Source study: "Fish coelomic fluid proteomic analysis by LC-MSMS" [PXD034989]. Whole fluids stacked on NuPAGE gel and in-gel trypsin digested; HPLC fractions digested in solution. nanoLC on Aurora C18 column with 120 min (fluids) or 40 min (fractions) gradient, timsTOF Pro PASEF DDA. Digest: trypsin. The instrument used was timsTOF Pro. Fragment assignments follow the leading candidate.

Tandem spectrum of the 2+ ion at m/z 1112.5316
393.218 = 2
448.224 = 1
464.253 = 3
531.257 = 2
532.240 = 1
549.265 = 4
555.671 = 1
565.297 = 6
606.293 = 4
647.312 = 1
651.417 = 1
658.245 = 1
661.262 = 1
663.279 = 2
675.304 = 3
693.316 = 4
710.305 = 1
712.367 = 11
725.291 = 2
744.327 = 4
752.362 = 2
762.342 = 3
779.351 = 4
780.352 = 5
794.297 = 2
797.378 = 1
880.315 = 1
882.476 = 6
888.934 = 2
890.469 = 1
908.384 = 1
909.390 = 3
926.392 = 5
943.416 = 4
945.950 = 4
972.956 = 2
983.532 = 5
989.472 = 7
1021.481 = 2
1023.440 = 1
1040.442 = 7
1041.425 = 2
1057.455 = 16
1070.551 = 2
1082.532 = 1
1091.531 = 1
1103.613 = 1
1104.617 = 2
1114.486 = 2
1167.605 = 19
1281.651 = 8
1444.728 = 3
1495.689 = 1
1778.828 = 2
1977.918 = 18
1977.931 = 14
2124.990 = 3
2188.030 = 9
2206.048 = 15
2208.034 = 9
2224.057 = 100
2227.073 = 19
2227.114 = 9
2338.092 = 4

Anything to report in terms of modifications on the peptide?
Yes, it is modified: oxidation on M19.

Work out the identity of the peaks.
* 393.22 = y3+ +M[Oxidation]VK
* 464.25 = y4+ +A
* 565.30 = y5+ +T
* 712.37 = y6+ +F
* 882.48 = y8+ +GI
* 983.53 = y9+ +T
* 1070.55 = y10+ +S
* 1167.61 = y11+ +P
* 1281.65 = y12+ +N
* 1444.73 = y13+ +Y
* 888.93 = y17++
* 945.95 = y18++ +N
* 1977.92 = y19+ +S
* 989.47 = y19++
* 2124.99 = y20+ +F
* 448.22 = b4+
* 549.27 = b5+ +T
* 606.29 = b6+ +G
* 693.32 = b7+ +S
* 780.35 = b8+ +S
* 943.42 = b9+ +Y
* 1057.46 = b10+ +N
* 1103.61 = y11-CH4SO+
* 531.26 = b5-H2O+
* 532.24 = b5-NH3+
* 675.30 = b7-H2O+
* 762.34 = b8-H2O+
* 926.39 = b9-NH3+
* 1040.44 = b10-NH3+
* 1495.69 = b15-NH3+
* 752.36 = a8+
* 2224.06 = p+

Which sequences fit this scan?
1. VFSNTGSSYNPSTGIFTAM[Oxidation]VK [confident, 99%]

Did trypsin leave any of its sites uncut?
No, none.

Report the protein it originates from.
Complement C1q-like protein 2 (LOC116059341, A0A8C9Y9I0, Sander lucioperca), residues 97 to 117.

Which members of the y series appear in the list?
y3, y4, y5, y6, y8, y9, y10, y11, y12, y13, y17, y18, y19 and y20.